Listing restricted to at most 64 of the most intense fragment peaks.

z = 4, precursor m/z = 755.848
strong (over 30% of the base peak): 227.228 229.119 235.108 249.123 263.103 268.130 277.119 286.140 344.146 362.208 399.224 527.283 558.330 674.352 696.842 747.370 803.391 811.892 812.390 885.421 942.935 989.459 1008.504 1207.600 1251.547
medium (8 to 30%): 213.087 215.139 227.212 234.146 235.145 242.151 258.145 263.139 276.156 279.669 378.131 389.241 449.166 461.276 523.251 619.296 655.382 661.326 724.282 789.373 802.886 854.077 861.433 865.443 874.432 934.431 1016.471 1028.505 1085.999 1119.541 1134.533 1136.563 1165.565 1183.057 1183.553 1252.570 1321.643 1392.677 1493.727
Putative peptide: PSTLQFEADFDFETANAQFNKDDLEK
How sure: probable, 90%
Also possible: none
Monoisotopic mass: 3019.3723 Da; Share of listed intensity explained: 72%; Cleavages seen: 20 of 25; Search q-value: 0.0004; Stretches of unproven order: P1-T3, N20-K21, E25-K26
What each peak is:
- 215.139: internal-TL
- 229.119: internal-DL
- 235.108: internal-DF-CO
- 242.151: internal-LQ
- 249.123: internal-FE-CO
- 258.145: a3
- 263.103: internal-DF
- 268.130: b3-H2O
- 276.156: y2
- 277.119: internal-FE
- 286.140: b3
- 344.146: internal-DDL
- 378.131: internal-DFD
- 389.241: y3
- 399.224: b4
- 449.166: internal-ADFD
- 527.283: b5
- 619.296: y5
- 661.326: y11(2+)
- 674.352: b6
- 696.842: y12(2+)
- 747.370: y13(2+)
- 802.886: y14-H2O(2+)
- 803.391: b7
- 811.892: y14(2+)
- 812.390: y14(2+) isotope
- 861.433: y7
- 874.432: b8
- 885.421: y15(2+)
- 934.431: y16-NH3(2+)
- 942.935: y16(2+)
- 989.459: b9
- 1008.504: y8
- 1016.471: y17(2+)
- 1119.541: y9-NH3
- 1136.563: y9
- 1207.600: y10
- 1251.547: b11
- 1321.643: y11
- 1392.677: y12
- 1493.727: y13

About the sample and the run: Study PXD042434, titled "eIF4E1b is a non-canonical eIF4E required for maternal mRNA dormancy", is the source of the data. The material is from Danio rerio. The proteins underwent trypsin digestion. The technique used to fragment the peptides was HCD.